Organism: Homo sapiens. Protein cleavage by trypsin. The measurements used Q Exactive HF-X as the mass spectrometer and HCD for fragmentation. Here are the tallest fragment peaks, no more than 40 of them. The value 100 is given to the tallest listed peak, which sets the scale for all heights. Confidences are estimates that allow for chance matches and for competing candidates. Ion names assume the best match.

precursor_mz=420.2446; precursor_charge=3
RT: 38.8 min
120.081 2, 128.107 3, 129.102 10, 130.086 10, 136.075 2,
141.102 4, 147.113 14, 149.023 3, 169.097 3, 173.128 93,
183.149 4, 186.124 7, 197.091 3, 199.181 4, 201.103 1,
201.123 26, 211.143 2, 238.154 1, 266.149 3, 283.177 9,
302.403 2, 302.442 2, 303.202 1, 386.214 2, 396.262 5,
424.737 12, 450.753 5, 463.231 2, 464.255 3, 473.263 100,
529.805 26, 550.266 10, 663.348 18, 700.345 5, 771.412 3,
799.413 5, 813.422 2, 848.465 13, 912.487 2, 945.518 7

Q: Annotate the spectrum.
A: 147.113: y1, 303.202: y3, 463.231: y4, 550.266: y5, 663.348: y6, 848.465: y7, 424.737: y7++, 945.518: y8, 473.263: y8++, 529.805: y9++, 201.123: b2, 129.102: y1-H2O, 130.086: y1-NH3, 464.255: y8-H2O++, 173.128: a2, 183.149: internal LP-CO, 211.143: internal LP, 283.177: internal PK[Carbamidomethyl], 396.262: internal LPK[Carbamidomethyl], 700.345: internal PK[Carbamidomethyl]LSC[Carbamidomethyl]G

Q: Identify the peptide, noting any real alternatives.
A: SLLPK[Carbamidomethyl]LSC[Carbamidomethyl]GVK [90%]

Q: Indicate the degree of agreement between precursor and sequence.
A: The theoretical value, m/z 420.2444, yields a relative error of +0.4 ppm.

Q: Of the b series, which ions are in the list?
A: b2.